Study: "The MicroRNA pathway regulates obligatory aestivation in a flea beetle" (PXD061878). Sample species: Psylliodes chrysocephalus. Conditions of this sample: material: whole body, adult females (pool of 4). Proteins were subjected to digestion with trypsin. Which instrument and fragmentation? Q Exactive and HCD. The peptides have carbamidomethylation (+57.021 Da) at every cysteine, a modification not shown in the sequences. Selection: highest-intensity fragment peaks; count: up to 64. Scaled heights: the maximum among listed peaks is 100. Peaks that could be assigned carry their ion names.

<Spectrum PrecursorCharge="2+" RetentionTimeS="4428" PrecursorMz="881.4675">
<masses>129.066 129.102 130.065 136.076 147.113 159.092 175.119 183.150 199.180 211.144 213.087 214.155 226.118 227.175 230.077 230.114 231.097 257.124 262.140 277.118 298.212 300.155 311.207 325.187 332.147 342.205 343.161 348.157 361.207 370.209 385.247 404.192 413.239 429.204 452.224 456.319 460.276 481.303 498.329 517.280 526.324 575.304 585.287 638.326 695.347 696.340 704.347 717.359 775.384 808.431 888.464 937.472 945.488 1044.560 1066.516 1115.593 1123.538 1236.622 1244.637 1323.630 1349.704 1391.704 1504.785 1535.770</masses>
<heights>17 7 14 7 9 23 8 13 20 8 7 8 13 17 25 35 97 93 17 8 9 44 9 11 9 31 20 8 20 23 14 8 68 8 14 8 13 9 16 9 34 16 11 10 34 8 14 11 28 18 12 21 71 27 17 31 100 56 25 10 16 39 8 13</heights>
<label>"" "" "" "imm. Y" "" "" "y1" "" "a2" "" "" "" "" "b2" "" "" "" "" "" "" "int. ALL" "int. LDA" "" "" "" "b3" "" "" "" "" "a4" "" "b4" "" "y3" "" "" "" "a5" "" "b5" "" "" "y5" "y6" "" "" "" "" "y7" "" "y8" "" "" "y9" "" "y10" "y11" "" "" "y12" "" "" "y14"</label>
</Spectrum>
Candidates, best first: {"ILDALLGEEIGSVYNR": "good"}
Modifications: none; Precursor mass error: -5.9 ppm; Matched intensity: 40%; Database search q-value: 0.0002; Protein: Ancient conserved domain protein 2 (PSYICH_LOCUS13405, A0A9P0DAV9); Residues: 455-470; Species: Psylliodes chrysocephalus; Order not fixed by the main ion series: S12-V13, Y14-N15
Further peaks fit a co-eluting peptide: GAQIFEAVGLAEDVVDK (2+), giving b2 129.066, y1 147.113, b3 257.124, y2 262.140, y3 361.207, b4 370.209, y4 460.276, b5 517.280, y5 575.304, y6 704.347, b7 717.359, y7 775.384, y8 888.464, y9 945.488, y10 1044.560, y11 1115.593, y12 1244.637, y13 1391.704, y14 1504.785